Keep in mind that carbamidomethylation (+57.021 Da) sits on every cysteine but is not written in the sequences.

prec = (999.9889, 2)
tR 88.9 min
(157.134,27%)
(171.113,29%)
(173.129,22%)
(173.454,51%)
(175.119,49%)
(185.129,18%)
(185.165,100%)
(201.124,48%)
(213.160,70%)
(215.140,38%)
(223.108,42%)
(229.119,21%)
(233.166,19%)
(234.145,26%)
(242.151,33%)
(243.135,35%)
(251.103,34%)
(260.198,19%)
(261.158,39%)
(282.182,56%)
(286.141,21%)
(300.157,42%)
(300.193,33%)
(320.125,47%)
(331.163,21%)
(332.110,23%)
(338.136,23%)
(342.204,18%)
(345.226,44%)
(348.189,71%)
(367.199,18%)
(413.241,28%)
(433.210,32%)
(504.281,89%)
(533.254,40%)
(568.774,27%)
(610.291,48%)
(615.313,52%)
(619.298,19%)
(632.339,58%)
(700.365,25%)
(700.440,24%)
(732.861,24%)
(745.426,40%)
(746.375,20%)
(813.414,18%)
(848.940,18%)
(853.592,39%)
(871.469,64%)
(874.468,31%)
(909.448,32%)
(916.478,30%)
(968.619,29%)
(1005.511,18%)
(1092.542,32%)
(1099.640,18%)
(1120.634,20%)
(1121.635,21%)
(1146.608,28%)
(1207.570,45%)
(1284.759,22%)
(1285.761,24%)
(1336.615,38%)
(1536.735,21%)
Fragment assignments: 234.145 [y2 +SK] | 348.189 [y3 +N] | 504.281 [y5 +GV] | 632.339 [y6 +Q] | 745.426 [y7 +I] | 874.468 [y8 +E] | 1005.511 [y9 +M] | 1092.542 [y10 +S] | 1207.570 [y11 +D] | 1336.615 [y12 +E] | 1536.735 [y14 +SL] | 213.160 [b2 +VI] | 300.193 [b3 +S] | 331.163 [y3-17] | 615.313 [y6-17] | 282.182 [b3-18] | 185.165 [a2] | 320.125 [int(SYS-18)] | 332.110 [int(EDS)] | 338.136 [int(SYS)]
Leading candidate: VISYSLEDSMEIQGVNSK (0.99)
Modifications: none
Molecular formula: C85H139N21O32S
Error: +0.8 ppm
Explained intensity: 40%
Cleavages seen: 13 of 17
Source protein: Bifunctional protein GlmU (glmU, Q8RHM3)
Position in protein: 208-225
Observed mass: 1997.963 Da

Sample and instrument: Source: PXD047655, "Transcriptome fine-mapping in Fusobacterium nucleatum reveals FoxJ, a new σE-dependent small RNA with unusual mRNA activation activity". The specimen is from Fusobacterium nucleatum subsp. nucleatum ATCC 23726. Sample conditions: strain: ATCC 23726; material: cells; genome: NZ_CP028109.1. Protease for the digest: trypsin. The instrument was Orbitrap Fusion, and the fragmentation method was HCD.